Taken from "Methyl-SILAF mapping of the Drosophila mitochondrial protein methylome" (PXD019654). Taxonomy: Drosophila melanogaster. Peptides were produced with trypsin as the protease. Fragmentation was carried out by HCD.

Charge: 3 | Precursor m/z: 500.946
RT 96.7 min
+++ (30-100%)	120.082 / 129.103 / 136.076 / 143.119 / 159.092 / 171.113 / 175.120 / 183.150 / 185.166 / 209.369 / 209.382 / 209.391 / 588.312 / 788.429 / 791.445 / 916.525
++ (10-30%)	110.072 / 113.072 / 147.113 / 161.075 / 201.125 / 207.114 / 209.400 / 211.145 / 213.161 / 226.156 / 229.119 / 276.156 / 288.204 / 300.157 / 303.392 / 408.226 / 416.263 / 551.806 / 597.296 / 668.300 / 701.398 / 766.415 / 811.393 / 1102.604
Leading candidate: AVEVWGSKENLLR
ID confidence: 0.99
Alternative assignments: n/a
Matched intensity: 24% | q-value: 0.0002 | From protein: Proton-coupled zinc antiporter SLC30A9, mitochondrial (ZnT49B, A1Z935) | Protein's organism: Drosophila melanogaster | Order taken from the database: A1-V2, G6-L11
Ions assigned:
* 175.120 = y1+
* 288.204 = y2+
* 916.525 = y8+
* 1102.604 = y9+
* 551.806 = y9++
* 171.113 = b2+
* 300.157 = b3+
* 143.119 = a2+
* 159.092 = immonium W